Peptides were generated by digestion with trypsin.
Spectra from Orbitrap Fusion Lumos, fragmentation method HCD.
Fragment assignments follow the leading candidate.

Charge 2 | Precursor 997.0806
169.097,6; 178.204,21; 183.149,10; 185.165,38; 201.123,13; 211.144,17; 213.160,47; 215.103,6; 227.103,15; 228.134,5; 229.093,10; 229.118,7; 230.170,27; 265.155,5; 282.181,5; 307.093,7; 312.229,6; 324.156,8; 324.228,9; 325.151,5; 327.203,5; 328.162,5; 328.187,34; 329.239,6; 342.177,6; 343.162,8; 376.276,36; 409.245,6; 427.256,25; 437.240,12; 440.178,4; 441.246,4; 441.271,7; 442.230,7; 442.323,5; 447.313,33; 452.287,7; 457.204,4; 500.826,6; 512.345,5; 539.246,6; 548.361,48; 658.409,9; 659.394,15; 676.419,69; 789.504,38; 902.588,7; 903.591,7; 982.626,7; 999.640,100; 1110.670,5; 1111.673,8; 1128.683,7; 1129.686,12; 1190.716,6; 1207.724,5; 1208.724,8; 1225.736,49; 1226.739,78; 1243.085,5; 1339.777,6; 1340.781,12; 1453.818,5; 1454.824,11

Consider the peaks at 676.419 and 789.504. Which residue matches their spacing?
Gap: 113.085 | Match: leucine or isoleucine (L/I) | Residue mass: 113.084

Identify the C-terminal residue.
That is lysine (K).

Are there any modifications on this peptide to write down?
Yes - a TMT 6/10/11-plex tag on K16.

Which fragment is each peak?
183.15 -> internal PL-CO, 185.17 -> a2, 201.12 -> internal DI-CO, 211.14 -> internal PL, 213.16 -> b2, 215.10 -> internal VD, 227.10 -> internal PE, 228.13 -> internal IN, 229.09 -> internal NN, 229.12 -> internal DI, 230.17 -> tag ion, 312.23 -> b3, 324.16 -> internal PEP, 324.23 -> internal PLI, 328.19 -> internal LVD, 342.18 -> internal INN, 343.16 -> internal DIN, 376.28 -> y1, 409.25 -> b4-H2O, 427.26 -> b4, 437.24 -> internal PEPL, 441.27 -> internal LVDI, 442.23 -> internal VDIN, 447.31 -> y2, 452.29 -> internal PLIQ, 457.20 -> internal DINN, 548.36 -> y3, 658.41 -> y4-H2O, 659.39 -> y4-NH3, 676.42 -> y4, 789.50 -> y5, 902.59 -> y6, 903.59 -> y6 13C, 999.64 -> y7, 1110.67 -> y8-H2O, 1128.68 -> y8, 1207.72 -> y9-H2O, 1225.74 -> y9, 1339.78 -> y10, 1453.82 -> y11

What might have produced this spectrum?
VLVDINNPEPLIQTAK[TMT6plex] 99%